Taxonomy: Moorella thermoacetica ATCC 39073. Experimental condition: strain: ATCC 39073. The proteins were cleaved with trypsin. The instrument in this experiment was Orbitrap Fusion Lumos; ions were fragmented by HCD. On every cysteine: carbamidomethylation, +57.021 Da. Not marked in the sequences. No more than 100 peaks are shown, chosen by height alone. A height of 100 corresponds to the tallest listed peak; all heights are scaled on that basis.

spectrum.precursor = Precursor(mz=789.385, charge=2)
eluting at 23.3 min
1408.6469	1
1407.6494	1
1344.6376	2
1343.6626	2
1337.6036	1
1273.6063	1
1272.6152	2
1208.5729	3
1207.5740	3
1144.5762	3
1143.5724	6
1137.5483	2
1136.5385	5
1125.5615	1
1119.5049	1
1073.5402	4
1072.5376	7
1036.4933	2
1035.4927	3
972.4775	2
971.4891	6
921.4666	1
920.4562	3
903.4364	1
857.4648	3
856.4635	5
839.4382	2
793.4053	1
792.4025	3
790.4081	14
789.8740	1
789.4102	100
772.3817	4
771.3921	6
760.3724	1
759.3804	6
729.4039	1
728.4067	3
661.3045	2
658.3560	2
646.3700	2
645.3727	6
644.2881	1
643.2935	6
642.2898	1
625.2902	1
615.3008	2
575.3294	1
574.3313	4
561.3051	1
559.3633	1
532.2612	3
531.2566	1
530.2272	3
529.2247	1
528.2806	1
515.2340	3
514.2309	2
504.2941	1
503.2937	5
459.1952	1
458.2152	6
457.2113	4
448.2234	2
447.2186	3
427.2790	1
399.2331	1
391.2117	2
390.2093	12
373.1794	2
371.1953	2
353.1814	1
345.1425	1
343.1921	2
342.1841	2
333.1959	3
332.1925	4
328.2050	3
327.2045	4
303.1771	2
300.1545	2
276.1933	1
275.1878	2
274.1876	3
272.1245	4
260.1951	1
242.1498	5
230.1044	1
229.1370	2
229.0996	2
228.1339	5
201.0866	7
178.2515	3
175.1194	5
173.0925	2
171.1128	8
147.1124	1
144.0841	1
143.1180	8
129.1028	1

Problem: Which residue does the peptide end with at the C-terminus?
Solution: Arginine, symbol R.

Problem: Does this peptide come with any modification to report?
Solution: Affirmative: oxidation on M9.

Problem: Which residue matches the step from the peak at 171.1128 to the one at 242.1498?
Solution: Between the peaks lies a gap of 71.0370, matching alanine (A), for which the residue mass is 71.0371.

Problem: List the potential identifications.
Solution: AVAEATDQM[Oxidation]AAISQR [confident, 99%]

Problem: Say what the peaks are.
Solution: 143.1180 a2; 171.1128 b2; 175.1194 y1; 242.1498 b3; 272.1245 AEA internal; 300.1545 VAE internal; 303.1771 y2; 345.1425 TDQ internal; 353.1814 b4-18; 371.1953 b4; 373.1794 y3-17; 390.2093 y3; 391.2117 y3 isotope; 503.2937 y4; 504.2941 y4 isotope; 574.3313 y5; 575.3294 y5 isotope; 645.3727 y6; 646.3700 y6 isotope; 728.4067 y7-64; 729.4039 y7-64 isotope; 792.4025 y7; 793.4053 y7 isotope; 856.4635 y8-64; 857.4648 y8-64 isotope; 903.4364 y8-17; 920.4562 y8; 921.4666 y8 isotope; 971.4891 y9-64; 1035.4927 y9; 1036.4933 y9 isotope; 1072.5376 y10-64; 1073.5402 y10-64 isotope; 1119.5049 y10-17; 1136.5385 y10; 1137.5483 y10 isotope; 1143.5724 y11-64; 1144.5762 y11-64 isotope; 1207.5740 y11; 1208.5729 y11 isotope; 1272.6152 y12-64; 1343.6626 y13-64; 1407.6494 y13; 1408.6469 y13 isotope

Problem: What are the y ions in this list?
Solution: y1, y2, y3, y4, y5, y6, y7, y8, y9, y10, y11 and y13.